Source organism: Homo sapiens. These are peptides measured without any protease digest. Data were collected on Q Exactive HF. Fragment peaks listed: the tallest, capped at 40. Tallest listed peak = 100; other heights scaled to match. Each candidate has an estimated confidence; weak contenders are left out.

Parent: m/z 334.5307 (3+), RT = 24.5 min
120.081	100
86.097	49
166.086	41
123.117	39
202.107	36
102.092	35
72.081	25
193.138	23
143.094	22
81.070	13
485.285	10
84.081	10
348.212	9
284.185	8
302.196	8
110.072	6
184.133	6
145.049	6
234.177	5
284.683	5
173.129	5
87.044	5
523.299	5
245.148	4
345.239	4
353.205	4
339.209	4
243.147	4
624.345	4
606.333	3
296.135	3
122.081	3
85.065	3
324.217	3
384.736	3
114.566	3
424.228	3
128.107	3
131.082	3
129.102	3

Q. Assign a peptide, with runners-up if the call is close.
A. {"GTHKVTVLF": "high"}

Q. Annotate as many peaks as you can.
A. y1 at 166.086; b3 at 296.135; b4 at 424.228; b5 at 523.299; b6 at 624.345; b6-H2O at 606.333; b7-H2O(2+) at 353.205; a2 at 131.082; imm(V) at 72.081; imm(K-NH3) at 84.081; imm(L/I) at 86.097; imm(H) at 110.072; imm(F) at 120.081

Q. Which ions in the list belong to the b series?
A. b3, b4, b5 and b6.

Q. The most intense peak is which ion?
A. The peak at m/z 120.081 is imm(F): the immonium ion of phenylalanine.

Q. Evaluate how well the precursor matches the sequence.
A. Computed m/z 334.5308, giving -0.3 ppm error.